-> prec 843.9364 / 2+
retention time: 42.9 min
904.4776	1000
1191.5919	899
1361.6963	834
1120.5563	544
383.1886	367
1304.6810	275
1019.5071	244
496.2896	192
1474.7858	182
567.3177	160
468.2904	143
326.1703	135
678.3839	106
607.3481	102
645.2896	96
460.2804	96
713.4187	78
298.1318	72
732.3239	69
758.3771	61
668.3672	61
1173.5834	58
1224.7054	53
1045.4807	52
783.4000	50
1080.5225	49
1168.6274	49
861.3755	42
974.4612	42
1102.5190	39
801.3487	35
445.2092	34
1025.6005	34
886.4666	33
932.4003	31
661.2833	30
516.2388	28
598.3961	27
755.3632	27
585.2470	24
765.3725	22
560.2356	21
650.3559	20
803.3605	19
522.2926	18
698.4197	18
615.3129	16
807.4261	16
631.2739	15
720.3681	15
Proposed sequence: DPLGLATDPEAFAELK
Estimated confidence: almost certain
Monoisotopic mass: 1685.8512 Da; Precursor error: +4.2 ppm; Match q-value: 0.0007; Cleavage: one end was not made by the enzyme
Assignments: y4 (460.2804) | y5 (607.3481) | y6 (678.3839) | y7 (807.4261) | y8 (904.4776) | y9 (1019.5071) | y10 (1120.5563) | y11 (1191.5919) | y12 (1304.6810) | y13 (1361.6963) | y14 (1474.7858) | b3 (326.1703) | b4 (383.1886) | b6 (567.3177) | b7 (668.3672) | b8 (783.4000) | b11 (1080.5225) | y8-H2O (886.4666) | y11-H2O (1173.5834) | b7-H2O (650.3559) | b8-H2O (765.3725) | PEAF internal (445.2092) | PEAFAE internal (645.2896)

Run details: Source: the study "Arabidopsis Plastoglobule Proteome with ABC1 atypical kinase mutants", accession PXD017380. The biological source of the sample is Arabidopsis thaliana. Sample conditions: strain: Col-0; time: 2.5 weeks growth; medium: soil, 16 hour photoperiod. The protease used was trypsin. The data come from Q Exactive.